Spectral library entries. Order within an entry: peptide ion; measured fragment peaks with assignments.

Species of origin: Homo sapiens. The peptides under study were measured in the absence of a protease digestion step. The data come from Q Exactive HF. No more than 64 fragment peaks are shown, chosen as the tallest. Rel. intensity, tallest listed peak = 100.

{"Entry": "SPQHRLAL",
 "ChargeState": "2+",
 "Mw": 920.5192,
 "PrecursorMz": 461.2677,
 "ms2": {"70.066": [76, "immonium P"], "72.082": 19, "74.097": 8, "83.691": 12, "83.703": 19, "83.709": 15, "84.045": [19, "immonium Q-NH3"], "86.097": [76, "immonium L/I"], "88.076": 11, "91.058": 10, "100.113": 11, "109.065": 6, "115.087": 8, "120.081": 8, "123.081": 7, "127.087": 26, "129.103": 30, "130.773": 10, "130.787": 29, "130.799": 16, "132.102": [39, "y1"], "155.082": 15, "157.097": [56, "a2"], "167.155": 26, "169.086": 7, "173.128": 6, "185.092": [28, "b2"], "188.071": 8, "201.135": 45, "203.139": [12, "y2"], "209.228": 13, "219.134": 17, "226.119": [19, "int PQ"], "271.144": 9, "295.140": [13, "b3-H2O"], "333.103": 6, "341.019": 6, "346.204": 12, "352.204": 7, "359.028": 81, "360.199": [9, "b6++"], "360.220": 11, "381.720": 7, "404.725": 8, "423.831": 9, "425.154": 7, "429.089": 30, "443.132": 6, "447.099": 6, "447.345": 6, "452.260": [8, "prec-H2O++"], "456.293": 8, "472.324": [22, "y4"], "478.820": 15, "496.831": 30, "523.165": 7, "609.384": [70, "y5"], "720.418": [19, "y6-NH3"], "737.441": [37, "y6"], "769.039": 6, "790.433": [32, "b7"], "834.494": [64, "y7"], "921.526": [100, "prec"], "930.380": 6}}
Certainty: 99%

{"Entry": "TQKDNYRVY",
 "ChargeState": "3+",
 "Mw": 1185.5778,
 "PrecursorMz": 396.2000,
 "ms2": {"83.678": 3, "83.690": 11, "83.698": 23, "84.045": [24, "immonium Q-NH3"], "84.081": [12, "immonium K-NH3"], "84.990": 3, "86.097": 6, "90.830": 2, "100.112": 2, "101.060": 3, "101.071": [6, "immonium Q"], "105.326": 2, "110.072": 4, "119.082": 6, "129.066": 2, "129.102": 13, "130.752": 4, "130.764": 9, "130.777": 20, "130.789": 11, "130.804": 3, "134.034": 2, "136.076": [28, "immonium Y"], "139.076": 3, "153.091": 3, "159.311": 3, "165.055": 8, "166.086": 15, "179.021": 3, "182.082": [20, "y1"], "187.135": 6, "187.144": 100, "209.078": 3, "210.682": 4, "215.139": 38, "229.307": 3, "239.154": 35, "240.133": 4, "245.352": 3, "255.122": 4, "283.139": 3, "295.166": 4, "437.251": [8, "y3"], "448.915": 4, "462.277": 6, "479.240": [4, "y7++"], "498.788": 3, "523.107": 6, "532.565": 4, "600.314": [17, "y4"], "714.355": [9, "y5"], "771.199": 4, "784.820": 5, "793.289": 19, "829.382": [23, "y6"], "938.669": 5, "1016.433": 5, "1053.789": 5}}
Certainty: 99%